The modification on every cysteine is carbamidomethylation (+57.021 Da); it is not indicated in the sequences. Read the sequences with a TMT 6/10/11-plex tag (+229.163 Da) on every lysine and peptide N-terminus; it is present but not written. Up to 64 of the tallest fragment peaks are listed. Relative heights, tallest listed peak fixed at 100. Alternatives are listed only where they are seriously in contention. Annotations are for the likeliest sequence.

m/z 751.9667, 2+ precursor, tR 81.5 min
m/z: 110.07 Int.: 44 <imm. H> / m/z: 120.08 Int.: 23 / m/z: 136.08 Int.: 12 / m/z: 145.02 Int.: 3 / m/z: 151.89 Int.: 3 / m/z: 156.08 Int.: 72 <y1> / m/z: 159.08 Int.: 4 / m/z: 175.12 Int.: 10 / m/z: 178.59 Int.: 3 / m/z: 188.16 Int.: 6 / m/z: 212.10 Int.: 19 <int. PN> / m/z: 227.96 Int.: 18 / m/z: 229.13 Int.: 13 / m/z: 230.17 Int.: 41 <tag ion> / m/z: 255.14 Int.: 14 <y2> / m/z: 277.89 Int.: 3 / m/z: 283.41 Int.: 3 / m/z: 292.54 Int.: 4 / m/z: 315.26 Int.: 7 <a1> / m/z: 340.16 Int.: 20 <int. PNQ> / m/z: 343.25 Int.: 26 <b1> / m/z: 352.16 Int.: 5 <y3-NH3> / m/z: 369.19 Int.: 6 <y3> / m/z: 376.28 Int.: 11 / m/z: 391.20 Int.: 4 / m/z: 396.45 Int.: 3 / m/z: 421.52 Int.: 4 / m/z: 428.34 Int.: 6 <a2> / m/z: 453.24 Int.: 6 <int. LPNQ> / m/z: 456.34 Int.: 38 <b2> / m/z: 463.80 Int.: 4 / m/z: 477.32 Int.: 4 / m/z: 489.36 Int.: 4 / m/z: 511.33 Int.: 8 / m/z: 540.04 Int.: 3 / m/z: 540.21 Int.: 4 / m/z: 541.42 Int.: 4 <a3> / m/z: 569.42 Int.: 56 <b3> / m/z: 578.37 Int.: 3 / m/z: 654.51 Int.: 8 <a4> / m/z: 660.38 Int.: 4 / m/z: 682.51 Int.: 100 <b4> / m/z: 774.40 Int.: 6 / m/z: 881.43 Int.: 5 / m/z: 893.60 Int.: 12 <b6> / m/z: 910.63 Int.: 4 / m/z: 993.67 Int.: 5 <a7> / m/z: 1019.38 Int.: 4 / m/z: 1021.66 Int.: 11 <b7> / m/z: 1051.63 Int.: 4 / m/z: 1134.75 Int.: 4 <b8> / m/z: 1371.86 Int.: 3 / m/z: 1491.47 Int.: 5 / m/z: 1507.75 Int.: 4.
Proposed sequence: LILLPNQINVH
Estimated confidence: 99%
Chemical formula: C67[13C]4H120N17[15N]O17
Calculated monoisotopic mass: 1501.9183 Da
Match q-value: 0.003
Source protein: Serine/threonine-protein kinase polo (polo, P52304)
Protein positions: 423-433
Observed mass: 1501.919 Da
Cleavage: one end was not made by the enzyme
Order not fixed by the main ion series: P5-N6

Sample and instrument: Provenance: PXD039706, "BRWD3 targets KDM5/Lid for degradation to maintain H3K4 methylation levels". The origin of the sample is Drosophila melanogaster. Sample conditions: material: embryos; time: 18-24 h after egg laying; extract: anti-HA immunoprecipitation; mixed conditions: BRWD3-HA IP and Oregon-R control IP, 3 replicates each. Digestion: trypsin. Instrument = Orbitrap Fusion; fragmentation = HCD.